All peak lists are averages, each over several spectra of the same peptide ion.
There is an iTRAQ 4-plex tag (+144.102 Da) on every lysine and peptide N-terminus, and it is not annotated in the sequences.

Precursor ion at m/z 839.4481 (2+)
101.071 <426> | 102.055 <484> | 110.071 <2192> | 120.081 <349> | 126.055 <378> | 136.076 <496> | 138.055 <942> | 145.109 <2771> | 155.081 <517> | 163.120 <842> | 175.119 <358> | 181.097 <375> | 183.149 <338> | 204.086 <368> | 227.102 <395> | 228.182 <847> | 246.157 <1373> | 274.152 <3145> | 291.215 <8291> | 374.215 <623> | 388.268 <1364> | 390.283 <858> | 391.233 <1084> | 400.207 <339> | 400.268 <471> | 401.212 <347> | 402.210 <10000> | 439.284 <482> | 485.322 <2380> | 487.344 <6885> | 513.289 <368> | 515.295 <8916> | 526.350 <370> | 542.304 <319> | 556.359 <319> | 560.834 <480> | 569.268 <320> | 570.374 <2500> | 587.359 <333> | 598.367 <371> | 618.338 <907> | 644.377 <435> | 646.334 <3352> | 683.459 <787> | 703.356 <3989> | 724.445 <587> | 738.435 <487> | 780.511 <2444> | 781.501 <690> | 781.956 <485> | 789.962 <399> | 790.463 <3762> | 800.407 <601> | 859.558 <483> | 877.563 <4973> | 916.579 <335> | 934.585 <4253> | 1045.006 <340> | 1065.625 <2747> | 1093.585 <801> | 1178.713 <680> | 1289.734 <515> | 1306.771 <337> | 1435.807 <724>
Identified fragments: [(402.210, "b2"), (515.295, "b3"), (291.215, "y1"), (877.563, "y7-H3PO4"), (934.585, "y8-H3PO4"), (703.356, "b5"), (790.463, "precursor-H3PO4^2+"), (646.334, "b4"), (274.152, "b1"), (145.109, "whole tag"), (1065.625, "y9-H3PO4"), (570.374, "y4-H3PO4"), (780.511, "y6-H3PO4"), (246.157, "a1"), (618.338, "a4"), (390.283, "y2"), (1093.585, "b9-H3PO4"), (683.459, "y5-H3PO4"), (781.501, "y6-H3PO4 iso1"), (1178.713, "y10-H3PO4"), (374.215, "a2"), (800.407, "b6"), (155.081, "internal GP"), (102.055, "imm. E"), (439.284, "y7-H3PO4^2+"), (101.071, "imm. Q"), (1306.771, "y11-H3PO4")]
Match: EQIMGPPIT(ph)PVK
Confidence: 99%
Close rivals: none close
Mods: phosphorylation on T9
Monoisotopic mass: 1676.8816 Da
Backbone bonds with an ion: 8 of 11
Protein's organism: Mus musculus
Order not shown by the fragments: P7-P10

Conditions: Sample origin: Mus musculus. Peptide fragmentation: HCD.